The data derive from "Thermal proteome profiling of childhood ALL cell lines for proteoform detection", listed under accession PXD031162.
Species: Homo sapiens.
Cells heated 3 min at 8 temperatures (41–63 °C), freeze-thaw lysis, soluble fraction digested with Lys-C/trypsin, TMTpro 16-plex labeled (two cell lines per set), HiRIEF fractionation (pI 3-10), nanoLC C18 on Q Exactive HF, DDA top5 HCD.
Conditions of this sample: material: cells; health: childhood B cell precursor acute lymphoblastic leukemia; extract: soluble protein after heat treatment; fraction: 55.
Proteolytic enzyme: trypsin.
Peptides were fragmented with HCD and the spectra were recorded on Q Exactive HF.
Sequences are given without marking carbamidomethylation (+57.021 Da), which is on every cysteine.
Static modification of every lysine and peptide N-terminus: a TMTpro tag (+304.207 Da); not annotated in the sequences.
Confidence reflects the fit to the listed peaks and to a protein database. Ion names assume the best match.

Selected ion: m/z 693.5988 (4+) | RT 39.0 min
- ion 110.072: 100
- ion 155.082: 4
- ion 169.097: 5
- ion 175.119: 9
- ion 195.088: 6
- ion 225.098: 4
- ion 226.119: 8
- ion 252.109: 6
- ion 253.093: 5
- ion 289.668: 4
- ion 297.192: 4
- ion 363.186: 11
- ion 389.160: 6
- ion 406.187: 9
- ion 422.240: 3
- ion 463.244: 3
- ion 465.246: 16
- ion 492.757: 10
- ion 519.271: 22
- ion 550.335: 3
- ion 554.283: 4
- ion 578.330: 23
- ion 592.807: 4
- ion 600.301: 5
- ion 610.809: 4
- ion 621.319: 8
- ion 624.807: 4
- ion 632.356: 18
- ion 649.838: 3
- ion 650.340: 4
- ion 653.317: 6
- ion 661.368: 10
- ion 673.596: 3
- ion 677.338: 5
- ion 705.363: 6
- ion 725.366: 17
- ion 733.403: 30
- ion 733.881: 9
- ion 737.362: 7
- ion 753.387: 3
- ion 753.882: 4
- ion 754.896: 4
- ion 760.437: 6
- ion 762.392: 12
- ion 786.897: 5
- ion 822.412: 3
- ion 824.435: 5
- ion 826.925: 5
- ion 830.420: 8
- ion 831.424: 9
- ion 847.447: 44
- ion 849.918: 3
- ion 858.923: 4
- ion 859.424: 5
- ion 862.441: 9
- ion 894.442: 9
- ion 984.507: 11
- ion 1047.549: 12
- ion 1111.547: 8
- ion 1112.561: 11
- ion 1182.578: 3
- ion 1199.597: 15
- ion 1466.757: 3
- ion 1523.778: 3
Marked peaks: immonium H 110.07; internal-GP 155.08; internal-PA 169.10; y1 175.12; internal-HG 195.09; internal-DH-CO 225.10; internal-GPA 226.12; internal-HN 252.11; internal-DH 253.09; y3-NH3 389.16; y3 406.19; b1 465.25; y8++ 492.76; y4 519.27; a2 550.34; y16+++ 554.28; b2 578.33; y11++ 600.30; b8++ 624.81; y5 632.36; y12++ 649.84; y12++ isotope 650.34; b9++ 653.32; b3-CH4SO 661.37; b3 725.37; y6 733.40; y14++ 733.88; b11++ 737.36; y15-H2O++ 753.39; y15-NH3++ 753.88; b4-CH4SO 760.44; y15++ 762.39; b12++ 786.90; y16-NH3++ 822.41; b4 824.44; b13++ 830.42; y7 847.45; b14-H2O++ 849.92; b14++ 858.92; b14++ isotope 859.42; b15++ 894.44; y8 984.51; b7-CH4SO 1047.55; b7 1111.55; y10 1112.56; y11-NH3 1182.58; y11 1199.60; y14 1466.76; y15 1523.78
Interpretation: CLM[Oxidation]VTADHGPAVSGAHNTIICAR, probability 99%
Theoretical neutral mass: 2770.3638 Da | Precursor mass error: +0.8 ppm | Explained intensity: 86% | Backbone bonds with an ion: 18 of 22 | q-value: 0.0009 | Observed mass: 2770.366 Da | Order not shown by the fragments: T5-D7, P10-A11, C21-A22